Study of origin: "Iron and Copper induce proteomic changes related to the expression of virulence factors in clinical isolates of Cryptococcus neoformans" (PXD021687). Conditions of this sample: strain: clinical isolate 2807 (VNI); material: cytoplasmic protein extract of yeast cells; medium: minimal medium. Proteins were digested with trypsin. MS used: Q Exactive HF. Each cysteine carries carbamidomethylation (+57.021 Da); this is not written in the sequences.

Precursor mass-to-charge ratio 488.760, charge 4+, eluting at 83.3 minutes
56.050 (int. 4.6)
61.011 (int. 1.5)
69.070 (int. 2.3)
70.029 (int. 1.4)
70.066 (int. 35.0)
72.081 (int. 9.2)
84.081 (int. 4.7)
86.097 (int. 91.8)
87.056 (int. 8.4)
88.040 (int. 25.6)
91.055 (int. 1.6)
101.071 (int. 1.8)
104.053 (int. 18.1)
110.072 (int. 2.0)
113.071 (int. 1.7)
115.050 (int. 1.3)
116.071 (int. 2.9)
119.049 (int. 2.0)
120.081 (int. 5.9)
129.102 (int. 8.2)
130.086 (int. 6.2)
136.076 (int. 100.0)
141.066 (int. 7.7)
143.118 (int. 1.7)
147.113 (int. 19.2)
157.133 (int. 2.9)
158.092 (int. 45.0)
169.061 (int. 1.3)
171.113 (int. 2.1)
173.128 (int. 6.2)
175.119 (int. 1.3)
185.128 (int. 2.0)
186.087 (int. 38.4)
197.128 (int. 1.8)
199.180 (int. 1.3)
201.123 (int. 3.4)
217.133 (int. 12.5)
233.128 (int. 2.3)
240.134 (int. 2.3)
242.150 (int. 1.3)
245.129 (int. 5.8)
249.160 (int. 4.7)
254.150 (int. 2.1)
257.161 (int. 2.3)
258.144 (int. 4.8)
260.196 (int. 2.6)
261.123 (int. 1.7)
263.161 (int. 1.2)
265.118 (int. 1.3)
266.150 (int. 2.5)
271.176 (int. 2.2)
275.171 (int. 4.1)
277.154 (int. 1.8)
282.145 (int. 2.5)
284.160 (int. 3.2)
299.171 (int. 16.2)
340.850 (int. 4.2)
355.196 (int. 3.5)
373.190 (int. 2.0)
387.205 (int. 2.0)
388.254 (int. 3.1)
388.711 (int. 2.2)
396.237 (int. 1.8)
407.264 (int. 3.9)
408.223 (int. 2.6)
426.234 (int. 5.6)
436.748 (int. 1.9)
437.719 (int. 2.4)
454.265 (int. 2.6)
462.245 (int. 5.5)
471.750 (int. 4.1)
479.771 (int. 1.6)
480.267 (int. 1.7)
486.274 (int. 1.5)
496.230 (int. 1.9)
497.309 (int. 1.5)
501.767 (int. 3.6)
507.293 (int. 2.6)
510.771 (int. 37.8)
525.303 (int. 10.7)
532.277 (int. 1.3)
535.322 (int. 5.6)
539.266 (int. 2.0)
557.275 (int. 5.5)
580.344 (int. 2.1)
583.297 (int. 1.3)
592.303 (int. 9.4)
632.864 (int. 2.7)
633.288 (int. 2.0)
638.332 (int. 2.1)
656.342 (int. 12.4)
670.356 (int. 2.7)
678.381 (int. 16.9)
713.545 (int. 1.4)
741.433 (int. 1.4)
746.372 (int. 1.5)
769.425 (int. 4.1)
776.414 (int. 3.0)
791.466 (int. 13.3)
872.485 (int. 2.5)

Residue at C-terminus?
Lysine (K)

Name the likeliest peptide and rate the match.
- VPSVAAMIYPFGGHHIQK: near certain

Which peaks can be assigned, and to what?
70.066 (immonium P), 72.081 (immonium V), 84.081 (immonium K-NH3), 86.097 (immonium L/I), 87.056 (GG-CO internal), 101.071 (immonium Q), 104.053 (immonium M), 110.072 (immonium H), 115.050 (GG internal), 120.081 (immonium F), 129.102 (y1-H2O), 130.086 (y1-NH3), 136.076 (immonium Y), 143.118 (VA-CO internal), 147.113 (y1), 171.113 (VA internal), 197.128 (b2), 217.133 (PF-CO internal), 233.128 (YP-CO internal), 242.150 (IQ internal), 245.129 (PF internal), 249.160 (IY-CO internal), 257.161 (y2-H2O), 258.144 (y2-NH3), 261.123 (YP internal), 263.161 (y4++), 266.150 (b3-H2O), 275.171 (y2), 277.154 (IY internal), 284.160 (b3), 340.850 (y9+++), 355.196 (PSVA internal), 373.190 (VAAM internal), 387.205 (AAMI internal), 388.254 (y3), 388.711 (y7++), 426.234 (PSVAA internal), 454.265 (b5), 462.245 (y8++), 496.230 (PFGGH internal), 497.309 (a6), 507.293 (b6-H2O), 510.771 (y9++), 525.303 (b6), 557.275 (PSVAAM internal), 592.303 (y10++), 633.288 (PFGGHH internal), 638.332 (b7-H2O), 656.342 (b7), 741.433 (a8), 769.425 (b8), 776.414 (y7)

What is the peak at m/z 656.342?
The signal at m/z 656.342 is annotated b7: the first 7 residues (VPSVAAM), charge 1+.